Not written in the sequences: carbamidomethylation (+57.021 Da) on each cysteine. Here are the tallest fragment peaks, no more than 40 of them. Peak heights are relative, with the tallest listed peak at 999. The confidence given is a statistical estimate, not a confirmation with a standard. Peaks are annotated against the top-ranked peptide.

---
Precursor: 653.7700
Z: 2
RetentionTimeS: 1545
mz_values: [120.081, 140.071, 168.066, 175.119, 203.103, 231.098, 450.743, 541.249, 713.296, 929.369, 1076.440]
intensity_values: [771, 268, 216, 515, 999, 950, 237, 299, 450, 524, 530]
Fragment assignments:
m/z 175.119: y1+ +R
m/z 541.249: y4+ +NHD
m/z 713.296: y6+ +GD
m/z 929.369: y8+ +SE
m/z 1076.440: y9+ +F
m/z 231.098: b2+ +TE
m/z 203.103: a2+
m/z 120.081: imm(F)
Leading candidate: TEFSEGDNHDR
Match confidence: 0.99
PTMs: none
Elemental formula: C52H75N17O23
Theoretical neutral mass: 1305.5222 Da
Matched intensity: 87%
Taxon: Equus caballus
Order not shown by the fragments: T1-E2, S4-E5, G6-D7, N8-D10

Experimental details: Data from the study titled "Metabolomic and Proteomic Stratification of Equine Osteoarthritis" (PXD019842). The biological source of the sample is Equus caballus. Sample conditions: material: synovial fluid; extract: ProteoMiner depleted. The proteins had been digested by trypsin. Acquisition instrument: Q Exactive.